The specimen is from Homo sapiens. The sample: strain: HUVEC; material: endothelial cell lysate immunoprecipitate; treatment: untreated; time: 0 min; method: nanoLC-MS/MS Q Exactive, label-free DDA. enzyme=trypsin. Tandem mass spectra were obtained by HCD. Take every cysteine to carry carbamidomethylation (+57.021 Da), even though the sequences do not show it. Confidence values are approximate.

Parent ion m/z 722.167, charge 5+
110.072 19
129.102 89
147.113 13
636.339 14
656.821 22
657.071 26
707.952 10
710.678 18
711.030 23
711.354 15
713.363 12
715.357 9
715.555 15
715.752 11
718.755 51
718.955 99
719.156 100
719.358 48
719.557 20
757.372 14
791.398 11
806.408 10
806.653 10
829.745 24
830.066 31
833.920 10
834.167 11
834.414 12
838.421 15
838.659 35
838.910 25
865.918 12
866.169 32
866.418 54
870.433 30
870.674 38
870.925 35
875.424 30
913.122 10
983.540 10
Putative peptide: KQELEEILHDLESRVEEEEERNQILQNEK
Estimated confidence: 90%
Modified residues: none
Elemental formula: C151H248N44O58
Share of listed intensity explained: 51%
Backbone bonds with an ion: 8 of 28
Protein: Myosin-10 (MYH10, P35580)
Location: 917-945
Precursor neutral mass: 3605.799 Da
Residues whose order the peaks leave open: K1-E6, L11-E12, S13-E19, E20-E28
Peak labels: {"y1": 147.113, "y10 2+": 636.339, "y17 3+": 710.678, "y19 3+": 791.398, "y20 3+": 829.745, "y21 3+": 875.424, "y22 3+": 913.122, "b6": 757.372, "b8": 983.540, "y1-H2O": 129.102, "p-NH3 5+": 718.755, "Imm-H": 110.072, "p-NH3 5+ isotope": 718.955, "p-NH3 5+ 2nd isotope": 719.156, "p-NH3 5+ 3rd isotope": 719.358}